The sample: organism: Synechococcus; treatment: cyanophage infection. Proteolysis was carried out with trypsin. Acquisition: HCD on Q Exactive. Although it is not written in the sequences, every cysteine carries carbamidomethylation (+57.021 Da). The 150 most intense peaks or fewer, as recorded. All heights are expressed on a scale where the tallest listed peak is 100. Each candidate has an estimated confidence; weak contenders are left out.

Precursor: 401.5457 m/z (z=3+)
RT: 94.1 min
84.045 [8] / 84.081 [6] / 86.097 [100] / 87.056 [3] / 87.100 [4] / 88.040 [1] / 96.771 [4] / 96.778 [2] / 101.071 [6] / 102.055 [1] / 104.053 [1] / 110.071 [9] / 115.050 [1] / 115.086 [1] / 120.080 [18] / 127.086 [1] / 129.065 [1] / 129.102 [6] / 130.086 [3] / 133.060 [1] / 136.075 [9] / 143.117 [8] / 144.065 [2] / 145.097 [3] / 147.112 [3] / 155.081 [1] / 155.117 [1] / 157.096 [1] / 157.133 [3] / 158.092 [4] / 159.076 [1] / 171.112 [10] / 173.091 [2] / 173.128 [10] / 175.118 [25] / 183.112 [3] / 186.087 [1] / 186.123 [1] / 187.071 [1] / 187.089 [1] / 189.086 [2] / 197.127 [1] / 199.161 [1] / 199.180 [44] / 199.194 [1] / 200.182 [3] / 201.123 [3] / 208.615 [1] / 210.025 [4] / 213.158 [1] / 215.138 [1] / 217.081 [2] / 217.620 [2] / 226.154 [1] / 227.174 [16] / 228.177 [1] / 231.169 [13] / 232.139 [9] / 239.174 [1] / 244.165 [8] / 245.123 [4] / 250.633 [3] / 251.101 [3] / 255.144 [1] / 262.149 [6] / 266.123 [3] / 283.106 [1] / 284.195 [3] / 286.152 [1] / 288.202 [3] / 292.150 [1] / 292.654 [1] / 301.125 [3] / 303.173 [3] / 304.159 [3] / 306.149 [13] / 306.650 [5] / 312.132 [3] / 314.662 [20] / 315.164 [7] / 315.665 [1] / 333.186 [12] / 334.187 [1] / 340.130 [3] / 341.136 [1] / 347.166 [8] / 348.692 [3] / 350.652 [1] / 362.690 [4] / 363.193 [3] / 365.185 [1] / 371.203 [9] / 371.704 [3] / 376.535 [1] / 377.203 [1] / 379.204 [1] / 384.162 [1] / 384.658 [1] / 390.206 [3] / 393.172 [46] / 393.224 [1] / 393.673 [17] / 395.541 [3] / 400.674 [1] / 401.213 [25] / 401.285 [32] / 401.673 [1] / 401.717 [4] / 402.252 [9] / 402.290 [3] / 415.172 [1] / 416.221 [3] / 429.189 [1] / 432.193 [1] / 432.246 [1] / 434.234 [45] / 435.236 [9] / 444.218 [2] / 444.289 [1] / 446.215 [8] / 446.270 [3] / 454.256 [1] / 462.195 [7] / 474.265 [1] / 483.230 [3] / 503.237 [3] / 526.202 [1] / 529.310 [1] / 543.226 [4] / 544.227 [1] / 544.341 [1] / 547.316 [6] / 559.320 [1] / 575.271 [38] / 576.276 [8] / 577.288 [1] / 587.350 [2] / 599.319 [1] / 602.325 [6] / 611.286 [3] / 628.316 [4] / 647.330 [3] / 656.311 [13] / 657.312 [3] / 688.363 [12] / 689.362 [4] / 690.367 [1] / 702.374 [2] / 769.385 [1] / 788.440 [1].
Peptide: GGYHQLLTASR
P(correct): 99%
Formula: C52H83N17O16 | Theoretical neutral mass: 1201.6204 Da | Precursor error: -4.2 ppm | Explained intensity: 33% | Cleavages seen: 8 of 10 | Precursor neutral mass: 1201.615 Da | Order not shown by the fragments: Y3-H4
Fragment assignments: [(84.045, "imm. Q-NH3"), (86.097, "imm. L/I"), (87.056, "a2"), (87.100, "imm. L/I+i"), (101.071, "imm. Q"), (110.071, "imm. H"), (115.050, "b2"), (136.075, "imm. Y"), (158.092, "y1-NH3"), (175.118, "y1"), (208.615, "y4-H2O(2+)"), (217.620, "y4(2+)"), (245.123, "y2-NH3"), (262.149, "y2"), (333.186, "y3"), (334.187, "y3+i"), (379.204, "int(HQL)"), (395.541, "parent-H2O(3+)"), (415.172, "b4"), (416.221, "y4-H2O"), (429.189, "int(YHQ)"), (434.234, "y4"), (435.236, "y4+i"), (454.256, "y8-H2O(2+)"), (526.202, "b5-NH3"), (529.310, "y5-H2O"), (543.226, "b5"), (544.227, "b5+i"), (547.316, "y5"), (628.316, "a6"), (656.311, "b6"), (657.312, "b6+i")]